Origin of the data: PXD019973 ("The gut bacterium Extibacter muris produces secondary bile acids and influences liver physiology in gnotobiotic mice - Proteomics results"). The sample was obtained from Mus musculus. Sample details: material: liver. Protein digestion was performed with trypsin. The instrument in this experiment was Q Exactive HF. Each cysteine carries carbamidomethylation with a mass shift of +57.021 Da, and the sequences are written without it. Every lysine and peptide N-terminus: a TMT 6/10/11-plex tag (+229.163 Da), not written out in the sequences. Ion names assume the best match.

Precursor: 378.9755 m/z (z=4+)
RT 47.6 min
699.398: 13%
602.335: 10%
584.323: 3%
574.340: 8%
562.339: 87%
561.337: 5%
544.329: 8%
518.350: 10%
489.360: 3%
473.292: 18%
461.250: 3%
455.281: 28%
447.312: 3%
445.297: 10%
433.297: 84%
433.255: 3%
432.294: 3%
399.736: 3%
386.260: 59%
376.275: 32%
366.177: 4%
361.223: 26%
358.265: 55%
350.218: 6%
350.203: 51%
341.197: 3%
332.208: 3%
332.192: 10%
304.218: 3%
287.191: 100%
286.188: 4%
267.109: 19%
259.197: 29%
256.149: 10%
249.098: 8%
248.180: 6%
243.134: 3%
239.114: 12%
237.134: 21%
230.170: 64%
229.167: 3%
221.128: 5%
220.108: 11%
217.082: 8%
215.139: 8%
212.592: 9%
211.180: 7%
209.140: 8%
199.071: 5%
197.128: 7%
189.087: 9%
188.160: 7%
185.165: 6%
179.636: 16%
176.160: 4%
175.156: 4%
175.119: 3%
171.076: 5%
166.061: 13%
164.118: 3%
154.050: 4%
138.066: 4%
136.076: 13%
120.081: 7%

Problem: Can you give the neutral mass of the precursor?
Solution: The neutral mass is 1511.873 Da, from (m/z − 1.00728) × 4.

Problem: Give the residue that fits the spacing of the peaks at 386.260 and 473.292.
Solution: The step is 87.032; serine (S) has residue mass 87.032 and matches it.

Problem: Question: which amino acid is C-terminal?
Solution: Lysine, K.

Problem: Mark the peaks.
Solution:
376.28: y1 +K
433.30: y2 +G
562.34: y3 +E
699.40: y4 +H
350.20: y4++
399.74: y5++ +V
287.19: b1 +G
386.26: b2 +V
473.29: b3 +S
602.34: b4 +E
544.33: y3-H2O
341.20: y4-H2O++
455.28: b3-H2O
584.32: b4-H2O
259.20: a1
358.27: a2
445.30: a3
574.34: a4
189.09: internal SE-CO
199.07: internal SE-H2O
209.14: internal VH-CO
215.14: internal EI-CO
217.08: internal SE
237.13: internal VH
239.11: internal HE-CO
243.13: internal EI
249.10: internal HE-H2O
267.11: internal HE
350.22: internal IVH
366.18: internal VHE
230.17: intact tag

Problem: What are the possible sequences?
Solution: GVSEIVHEGK
Match confidence: almost certain